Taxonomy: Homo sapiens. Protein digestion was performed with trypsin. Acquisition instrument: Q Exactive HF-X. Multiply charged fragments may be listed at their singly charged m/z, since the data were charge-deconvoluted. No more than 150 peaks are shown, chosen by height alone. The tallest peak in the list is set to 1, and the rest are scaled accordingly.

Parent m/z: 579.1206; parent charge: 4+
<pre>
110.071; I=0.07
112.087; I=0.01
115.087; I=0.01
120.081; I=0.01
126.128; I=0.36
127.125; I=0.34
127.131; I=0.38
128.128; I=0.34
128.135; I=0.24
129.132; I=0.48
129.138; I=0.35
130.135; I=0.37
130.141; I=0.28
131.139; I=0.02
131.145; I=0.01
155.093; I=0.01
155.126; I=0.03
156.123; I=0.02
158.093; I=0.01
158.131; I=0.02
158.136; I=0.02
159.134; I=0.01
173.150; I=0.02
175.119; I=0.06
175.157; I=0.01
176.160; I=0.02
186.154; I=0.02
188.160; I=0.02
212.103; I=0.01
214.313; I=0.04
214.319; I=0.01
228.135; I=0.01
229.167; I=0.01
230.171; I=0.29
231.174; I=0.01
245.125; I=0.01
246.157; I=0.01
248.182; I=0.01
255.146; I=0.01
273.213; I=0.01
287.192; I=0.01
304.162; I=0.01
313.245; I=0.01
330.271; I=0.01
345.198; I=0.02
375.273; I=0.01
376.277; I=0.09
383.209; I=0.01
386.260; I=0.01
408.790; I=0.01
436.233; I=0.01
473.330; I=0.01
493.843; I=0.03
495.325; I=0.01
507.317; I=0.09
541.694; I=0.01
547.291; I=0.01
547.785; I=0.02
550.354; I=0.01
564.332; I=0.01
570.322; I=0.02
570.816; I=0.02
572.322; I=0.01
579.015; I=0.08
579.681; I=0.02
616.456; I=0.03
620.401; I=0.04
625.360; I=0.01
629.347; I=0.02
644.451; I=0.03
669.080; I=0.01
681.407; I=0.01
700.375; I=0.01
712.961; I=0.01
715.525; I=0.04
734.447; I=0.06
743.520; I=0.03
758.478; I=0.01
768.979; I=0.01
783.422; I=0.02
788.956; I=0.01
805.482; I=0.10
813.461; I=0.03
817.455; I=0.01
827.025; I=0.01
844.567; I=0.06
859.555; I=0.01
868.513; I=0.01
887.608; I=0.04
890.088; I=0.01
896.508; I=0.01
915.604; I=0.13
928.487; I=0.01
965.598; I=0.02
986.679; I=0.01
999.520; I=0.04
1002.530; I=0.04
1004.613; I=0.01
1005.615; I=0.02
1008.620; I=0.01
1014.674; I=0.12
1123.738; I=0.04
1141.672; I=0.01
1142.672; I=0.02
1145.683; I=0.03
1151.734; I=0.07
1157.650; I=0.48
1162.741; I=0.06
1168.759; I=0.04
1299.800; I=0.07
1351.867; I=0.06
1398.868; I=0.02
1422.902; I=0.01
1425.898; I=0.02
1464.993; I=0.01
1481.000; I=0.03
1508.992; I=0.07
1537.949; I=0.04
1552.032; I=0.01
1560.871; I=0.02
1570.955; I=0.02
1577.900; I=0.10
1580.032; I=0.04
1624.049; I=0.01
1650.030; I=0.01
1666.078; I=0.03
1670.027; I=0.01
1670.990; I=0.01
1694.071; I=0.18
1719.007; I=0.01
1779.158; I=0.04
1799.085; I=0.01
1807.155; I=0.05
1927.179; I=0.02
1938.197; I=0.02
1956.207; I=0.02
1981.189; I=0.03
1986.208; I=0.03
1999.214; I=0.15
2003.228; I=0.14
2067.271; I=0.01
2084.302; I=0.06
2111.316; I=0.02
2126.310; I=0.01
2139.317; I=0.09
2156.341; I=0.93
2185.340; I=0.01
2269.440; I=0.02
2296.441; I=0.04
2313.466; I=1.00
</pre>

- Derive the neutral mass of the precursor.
  From (m/z − 1.00728) × 4 we get 2312.453 Da.

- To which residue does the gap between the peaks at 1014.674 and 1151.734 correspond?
  Gap 137.060: histidine (H), residue mass 137.059.

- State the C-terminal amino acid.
  K = lysine.

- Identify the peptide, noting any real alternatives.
  (tmt)-GK(tmt)VTAVHK(tmt)ANIMK(tmt)
ID confidence: 0.99
Other possibilities: none found

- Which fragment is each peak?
  376.277 (y1), 507.317 (y2), 620.401 (y3), 734.447 (y4), 805.482 (y5), 1162.741 (y6), 1299.800 (y7), 1398.868 (y8), 1570.955 (y10), 1670.027 (y11), 287.192 (b1), 644.451 (b2), 743.520 (b3), 844.567 (b4), 915.604 (b5), 1014.674 (b6), 1151.734 (b7), 1508.992 (b8), 1580.032 (b9), 1694.071 (b10), 1807.155 (b11), 1938.197 (b12), 616.456 (a2), 715.525 (a3), 887.608 (a5), 986.679 (a6), 1123.738 (a7), 1481.000 (a8), 1552.032 (a9), 1666.078 (a10), 1779.158 (a11), 2313.466 (parent), 110.071 (H immonium), 230.171 (tag ion), 126.128 (reporter), 127.125 (reporter), 127.131 (reporter), 128.128 (reporter), 128.135 (reporter), 129.132 (reporter), 129.138 (reporter), 130.135 (reporter), 130.141 (reporter), 131.139 (reporter), 131.145 (reporter), 231.174 (tag ion iso1)

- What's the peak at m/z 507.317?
  m/z 507.317 is due to y2, that is, the last 2 residues (MK), charge 1+.

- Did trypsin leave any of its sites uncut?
  2, located after K2 and K8.

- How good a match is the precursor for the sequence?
  The deviation from the calculated m/z of 579.1207 is -0.2 ppm.